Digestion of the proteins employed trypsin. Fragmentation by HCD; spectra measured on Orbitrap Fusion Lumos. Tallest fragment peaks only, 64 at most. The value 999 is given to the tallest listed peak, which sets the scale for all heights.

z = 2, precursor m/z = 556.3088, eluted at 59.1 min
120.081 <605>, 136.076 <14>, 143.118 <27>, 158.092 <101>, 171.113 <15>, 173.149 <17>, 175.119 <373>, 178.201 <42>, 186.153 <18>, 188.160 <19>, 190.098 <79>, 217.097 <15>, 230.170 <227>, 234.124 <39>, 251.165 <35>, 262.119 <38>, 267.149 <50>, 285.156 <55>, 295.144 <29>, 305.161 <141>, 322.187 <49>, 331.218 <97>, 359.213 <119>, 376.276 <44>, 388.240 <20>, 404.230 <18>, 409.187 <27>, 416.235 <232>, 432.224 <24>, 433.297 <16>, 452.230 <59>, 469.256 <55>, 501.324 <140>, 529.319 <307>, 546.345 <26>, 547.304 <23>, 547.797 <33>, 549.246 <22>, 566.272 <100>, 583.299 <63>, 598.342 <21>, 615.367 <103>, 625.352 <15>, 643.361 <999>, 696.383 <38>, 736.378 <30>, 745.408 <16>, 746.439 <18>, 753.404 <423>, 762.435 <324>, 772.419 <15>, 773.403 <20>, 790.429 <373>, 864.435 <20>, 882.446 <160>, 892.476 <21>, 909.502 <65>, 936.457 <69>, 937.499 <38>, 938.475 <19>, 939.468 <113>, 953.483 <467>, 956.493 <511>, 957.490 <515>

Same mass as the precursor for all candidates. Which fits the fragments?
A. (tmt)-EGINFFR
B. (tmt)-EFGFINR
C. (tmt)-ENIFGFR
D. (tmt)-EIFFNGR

Which one? A, (tmt)-EGINFFR.

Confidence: 0.99
Explained peaks: 120.081 [imm. F], 143.118 [int(GI-CO)], 158.092 [y1-NH3], 171.113 [int(GI)], 175.119 [y1], 230.170 [tag ion], 234.124 [int(NF-CO)], 262.119 [int(NF)], 267.149 [int(FF-CO)], 285.156 [int(GIN)], 295.144 [int(FF)], 305.161 [y2-NH3], 322.187 [y2], 331.218 [a1], 359.213 [b1], 388.240 [a2], 409.187 [int(NFF)], 416.235 [b2], 432.224 [int(GINF)], 452.230 [y3-NH3], 469.256 [y3], 501.324 [a3], 529.319 [b3], 547.304 [p-H2O^2+], 547.797 [p-NH3^2+], 566.272 [y4-NH3], 583.299 [y4], 615.367 [a4], 625.352 [b4-H2O], 643.361 [b4], 696.383 [y5], 736.378 [y6-NH3], 753.404 [y6], 762.435 [a5], 772.419 [b5-H2O], 773.403 [b5-NH3], 790.429 [b5], 909.502 [a6], 937.499 [b6]